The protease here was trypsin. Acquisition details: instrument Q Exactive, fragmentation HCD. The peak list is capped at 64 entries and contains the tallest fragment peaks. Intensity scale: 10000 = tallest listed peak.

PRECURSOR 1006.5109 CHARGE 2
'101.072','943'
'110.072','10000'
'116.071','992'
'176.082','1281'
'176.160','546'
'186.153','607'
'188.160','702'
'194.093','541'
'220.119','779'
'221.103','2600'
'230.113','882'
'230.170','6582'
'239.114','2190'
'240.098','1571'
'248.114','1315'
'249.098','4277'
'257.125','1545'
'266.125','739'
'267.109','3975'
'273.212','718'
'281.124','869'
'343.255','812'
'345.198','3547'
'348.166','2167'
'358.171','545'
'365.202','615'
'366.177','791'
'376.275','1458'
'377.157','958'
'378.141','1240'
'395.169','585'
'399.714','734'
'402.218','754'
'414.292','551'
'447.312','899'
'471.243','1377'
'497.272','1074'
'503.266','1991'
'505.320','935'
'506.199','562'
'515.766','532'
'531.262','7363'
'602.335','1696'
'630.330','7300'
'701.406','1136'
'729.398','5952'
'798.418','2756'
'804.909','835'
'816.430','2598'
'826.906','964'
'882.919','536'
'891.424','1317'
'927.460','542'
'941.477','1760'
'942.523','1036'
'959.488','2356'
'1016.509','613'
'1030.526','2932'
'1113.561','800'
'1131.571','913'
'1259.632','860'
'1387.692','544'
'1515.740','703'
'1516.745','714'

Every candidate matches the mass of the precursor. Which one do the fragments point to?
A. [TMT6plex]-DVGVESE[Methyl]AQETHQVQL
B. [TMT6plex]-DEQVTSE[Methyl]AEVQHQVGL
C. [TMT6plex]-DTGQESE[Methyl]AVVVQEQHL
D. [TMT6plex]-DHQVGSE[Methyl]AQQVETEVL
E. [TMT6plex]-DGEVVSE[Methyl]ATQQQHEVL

Answer: E
b and y ions with a match: 5 for A, 1 for B, 3 for C, 4 for D and 15 for E.

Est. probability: 90%
Interpreted peaks: 110.072 Imm-H; 531.262 b3; 630.330 b4; 230.170 cleaved tag; 729.398 b5; 249.098 int(HE-H2O); 267.109 int(HE); 345.198 b1; 1030.526 b8; 798.418 b6-H2O; 816.430 b6; 959.488 b7; 239.114 int(HE-CO); 348.166 int(HEV-H2O); 503.266 a3; 941.477 b7-H2O; 602.335 a4; 257.125 int(QQ); 891.424 b14²⁺; 701.406 a5; 497.272 y4; 826.906 b13²⁺; 377.157 int(QHE-H2O); 101.072 Imm-Q; 1131.571 b9; 230.113 int(TQ); 1259.632 b10; 1113.561 b9-H2O; 366.177 int(HEV); 402.218 b2; 266.125 int(QH); 1516.745 b12 M+1; 1515.740 b12; 395.169 int(QHE); 358.171 int(TQQ); 1387.692 b11; 882.919 b14-NH3²⁺